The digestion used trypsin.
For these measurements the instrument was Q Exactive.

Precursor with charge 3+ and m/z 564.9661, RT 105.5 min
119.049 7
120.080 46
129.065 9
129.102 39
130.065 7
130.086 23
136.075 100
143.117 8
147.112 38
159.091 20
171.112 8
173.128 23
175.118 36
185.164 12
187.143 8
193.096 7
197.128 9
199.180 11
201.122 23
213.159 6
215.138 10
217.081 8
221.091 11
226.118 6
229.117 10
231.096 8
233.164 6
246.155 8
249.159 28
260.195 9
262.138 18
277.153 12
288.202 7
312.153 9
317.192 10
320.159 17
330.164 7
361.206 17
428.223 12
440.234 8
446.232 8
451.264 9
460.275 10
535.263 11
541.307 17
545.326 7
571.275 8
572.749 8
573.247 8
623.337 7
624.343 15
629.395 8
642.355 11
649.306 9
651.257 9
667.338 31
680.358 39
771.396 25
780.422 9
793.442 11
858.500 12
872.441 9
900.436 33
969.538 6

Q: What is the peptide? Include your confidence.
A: GRDVLTEELGYVVDK (99%)

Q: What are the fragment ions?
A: 136.075 is imm. Y, 680.358 is y6+, 129.102 is y1-H2O+, 147.112 is y1+, 900.436 is b8+, 771.396 is b7+, 130.086 is y1-NH3+, 262.138 is y2+, 361.206 is y3+, 541.307 is b5+, 320.159 is GYV internal, 624.343 is b6-H2O+, 428.223 is b4+, 642.355 is b6+, 793.442 is y7+, 460.275 is y4+, 872.441 is a8+, 623.337 is y5+

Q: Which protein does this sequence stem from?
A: Huntingtin interacting protein 1 related (HIP1R, A0A671UNL4), residues 721 to 735.

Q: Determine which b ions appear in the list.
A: b4, b5, b6, b7 and b8.

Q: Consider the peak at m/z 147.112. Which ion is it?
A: The peak at m/z 147.112 is the ion y1+, which here means the last residue (K), charge 1+.